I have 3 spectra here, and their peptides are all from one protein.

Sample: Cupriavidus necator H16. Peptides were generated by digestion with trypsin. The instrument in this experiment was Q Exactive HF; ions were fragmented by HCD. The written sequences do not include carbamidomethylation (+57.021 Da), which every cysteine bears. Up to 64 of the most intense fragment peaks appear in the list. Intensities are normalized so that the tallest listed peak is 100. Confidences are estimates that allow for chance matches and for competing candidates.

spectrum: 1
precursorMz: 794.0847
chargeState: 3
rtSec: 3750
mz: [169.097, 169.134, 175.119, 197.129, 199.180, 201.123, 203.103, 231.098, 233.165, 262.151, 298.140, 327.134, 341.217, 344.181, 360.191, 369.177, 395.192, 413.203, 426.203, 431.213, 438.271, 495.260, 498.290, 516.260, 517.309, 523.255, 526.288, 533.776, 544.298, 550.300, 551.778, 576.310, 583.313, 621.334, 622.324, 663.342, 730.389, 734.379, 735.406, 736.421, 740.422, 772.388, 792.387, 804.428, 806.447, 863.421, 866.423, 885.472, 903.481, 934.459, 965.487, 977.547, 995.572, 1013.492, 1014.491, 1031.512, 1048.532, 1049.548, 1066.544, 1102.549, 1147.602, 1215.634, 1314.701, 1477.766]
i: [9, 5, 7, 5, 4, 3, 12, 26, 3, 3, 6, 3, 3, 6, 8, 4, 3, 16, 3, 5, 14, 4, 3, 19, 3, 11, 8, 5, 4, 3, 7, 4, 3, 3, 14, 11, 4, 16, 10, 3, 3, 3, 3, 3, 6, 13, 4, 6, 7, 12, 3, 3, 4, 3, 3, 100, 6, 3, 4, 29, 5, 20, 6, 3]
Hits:
1. TELSIPVYYVIAPAEASSNLSR (prob. 0.99)
Fragment assignments: 175.12 -> y1, 262.15 -> y2, 576.31 -> y5, 663.34 -> y6, 734.38 -> y7, 863.42 -> y8, 934.46 -> y9, 1031.51 -> y10, 516.26 -> y10++, 1102.55 -> y11, 551.78 -> y11++, 1215.63 -> y12, 1314.70 -> y13, 1477.77 -> y14, 231.10 -> b2, 344.18 -> b3, 431.21 -> b4, 544.30 -> b5, 740.42 -> b7, 903.48 -> b8, 1066.54 -> b9, 1013.49 -> y10-H2O, 1014.49 -> y10-NH3, 413.20 -> b4-H2O, 526.29 -> b5-H2O, 885.47 -> b8-H2O, 1048.53 -> b9-H2O, 1147.60 -> b10-H2O, 203.10 -> a2, 169.10 -> int AP, 169.13 -> int PV-CO, 197.13 -> int PV, 201.12 -> int LS, 298.14 -> int PAE, 327.13 -> int YY, 360.19 -> int PVY, 369.18 -> int APAE, 426.20 -> int VYY, 523.26 -> int PVYY, 622.32 -> int PVYYV, 735.41 -> int PVYYVI

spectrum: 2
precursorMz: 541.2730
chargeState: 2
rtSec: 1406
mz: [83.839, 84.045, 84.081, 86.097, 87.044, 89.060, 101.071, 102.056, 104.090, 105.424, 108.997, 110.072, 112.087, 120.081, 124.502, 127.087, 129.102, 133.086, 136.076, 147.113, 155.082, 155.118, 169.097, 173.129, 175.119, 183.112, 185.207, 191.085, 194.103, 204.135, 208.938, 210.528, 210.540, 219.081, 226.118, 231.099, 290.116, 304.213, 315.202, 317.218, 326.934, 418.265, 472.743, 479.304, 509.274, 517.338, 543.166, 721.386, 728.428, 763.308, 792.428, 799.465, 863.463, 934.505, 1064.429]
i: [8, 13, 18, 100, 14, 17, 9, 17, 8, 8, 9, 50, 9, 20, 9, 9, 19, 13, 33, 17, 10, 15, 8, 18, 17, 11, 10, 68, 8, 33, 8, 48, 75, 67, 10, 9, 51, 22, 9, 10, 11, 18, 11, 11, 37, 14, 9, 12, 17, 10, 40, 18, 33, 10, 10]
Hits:
1. M[Oxidation]AAAGM[Oxidation]VTLGK (prob. 0.99)
Fragment assignments: 147.11 -> y1, 204.14 -> y2, 317.22 -> y3, 418.27 -> y4, 517.34 -> y5, 721.39 -> y7, 792.43 -> y8, 863.46 -> y9, 934.51 -> y10, 219.08 -> b2, 290.12 -> b3, 129.10 -> y1-H2O, 728.43 -> y8-CH4SO, 799.47 -> y9-CH4SO, 155.08 -> b2-CH4SO, 226.12 -> b3-CH4SO, 191.09 -> a2, 509.27 -> p-CH4SO++, 84.08 -> immonium K-NH3, 86.10 -> immonium L/I

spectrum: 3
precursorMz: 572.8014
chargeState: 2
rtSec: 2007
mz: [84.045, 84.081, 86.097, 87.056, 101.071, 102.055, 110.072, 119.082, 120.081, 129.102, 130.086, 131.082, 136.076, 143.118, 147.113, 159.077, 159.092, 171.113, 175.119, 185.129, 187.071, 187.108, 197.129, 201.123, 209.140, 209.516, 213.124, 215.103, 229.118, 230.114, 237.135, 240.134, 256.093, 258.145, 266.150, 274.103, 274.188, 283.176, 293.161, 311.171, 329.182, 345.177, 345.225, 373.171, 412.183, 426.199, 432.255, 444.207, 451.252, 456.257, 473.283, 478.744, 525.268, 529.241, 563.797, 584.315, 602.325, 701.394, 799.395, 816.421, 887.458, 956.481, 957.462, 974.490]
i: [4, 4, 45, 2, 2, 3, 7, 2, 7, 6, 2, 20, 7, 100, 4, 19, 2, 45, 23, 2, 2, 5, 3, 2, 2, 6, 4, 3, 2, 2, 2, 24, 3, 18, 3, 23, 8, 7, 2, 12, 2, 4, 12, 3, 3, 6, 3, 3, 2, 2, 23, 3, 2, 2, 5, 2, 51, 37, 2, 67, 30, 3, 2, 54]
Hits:
1. GLSADVEQAVR (prob. 0.99)
Fragment assignments: 175.12 -> y1, 274.19 -> y2, 345.23 -> y3, 473.28 -> y4, 602.33 -> y5, 701.39 -> y6, 816.42 -> y7, 887.46 -> y8, 974.49 -> y9, 171.11 -> b2, 258.15 -> b3, 329.18 -> b4, 444.21 -> b5, 456.26 -> y4-NH3, 584.32 -> y5-H2O, 799.40 -> y7-NH3, 956.48 -> y9-H2O, 957.46 -> y9-NH3, 478.74 -> y9-H2O++, 240.13 -> b3-H2O, 311.17 -> b4-H2O, 426.20 -> b5-H2O, 525.27 -> b6-H2O, 143.12 -> a2, 563.80 -> p-H2O++, 131.08 -> int SA-CO, 159.08 -> int SA, 187.07 -> int AD, 187.11 -> int DV-CO, 201.12 -> int LS, 215.10 -> int DV, 229.12 -> int VE, 256.09 -> int SAD-H2O, 274.10 -> int SAD, 373.17 -> int SADV, 84.05 -> immonium E-H2O, 86.10 -> immonium L/I, 101.07 -> immonium Q, 102.06 -> immonium E

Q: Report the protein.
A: Glutamyl-tRNA(Gln) amidotransferase subunit A (gatA, Q0KFF8).

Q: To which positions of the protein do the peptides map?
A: MAAAGMVTLGK (112-122), GLSADVEQAVR (285-295), TELSIPVYYVIAPAEASSNLSR (316-337).

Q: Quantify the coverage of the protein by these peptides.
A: In residues: 44 of 501, or 9%.